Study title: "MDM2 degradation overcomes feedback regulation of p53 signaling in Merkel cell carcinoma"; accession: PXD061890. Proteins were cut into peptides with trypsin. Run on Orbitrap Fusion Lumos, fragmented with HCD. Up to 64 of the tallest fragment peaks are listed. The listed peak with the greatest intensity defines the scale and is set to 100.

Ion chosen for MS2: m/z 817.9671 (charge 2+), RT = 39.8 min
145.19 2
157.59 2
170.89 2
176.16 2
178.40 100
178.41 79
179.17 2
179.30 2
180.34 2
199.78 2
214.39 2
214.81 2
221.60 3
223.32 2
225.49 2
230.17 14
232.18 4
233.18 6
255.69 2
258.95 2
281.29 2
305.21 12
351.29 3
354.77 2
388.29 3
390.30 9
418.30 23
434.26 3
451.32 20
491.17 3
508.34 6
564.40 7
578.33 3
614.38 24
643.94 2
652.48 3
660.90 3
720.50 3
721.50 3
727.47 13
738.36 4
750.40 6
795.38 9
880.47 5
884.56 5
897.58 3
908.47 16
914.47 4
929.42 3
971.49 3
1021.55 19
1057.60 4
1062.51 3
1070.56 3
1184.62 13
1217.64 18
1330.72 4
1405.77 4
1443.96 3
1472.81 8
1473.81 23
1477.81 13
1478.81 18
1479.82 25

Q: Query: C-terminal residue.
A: That is lysine (K).

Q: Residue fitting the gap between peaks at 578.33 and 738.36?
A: The gap equals 160.03 and corresponds to cysteine (C) with carbamidomethylation, which has a residue mass of 160.03.

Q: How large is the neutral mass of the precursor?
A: 1633.920 Da; that is (m/z − 1.00728) times 2.

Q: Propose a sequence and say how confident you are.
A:
1. (tmtpro)-IC(cam)C(cam)GIIYK(tmtpro) - secure, 99%

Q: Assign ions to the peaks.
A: 451.32 = y1 | 614.38 = y2 | 727.47 = y3 | 897.58 = y5 | 1057.60 = y6 | 1217.64 = y7 | 418.30 = b1 | 578.33 = b2 | 738.36 = b3 | 795.38 = b4 | 908.47 = b5 | 1021.55 = b6 | 1184.62 = b7 | 390.30 = a1 | 880.47 = a5 | 491.17 = internal C(cam)C(cam)GI | 305.21 = cleaved tag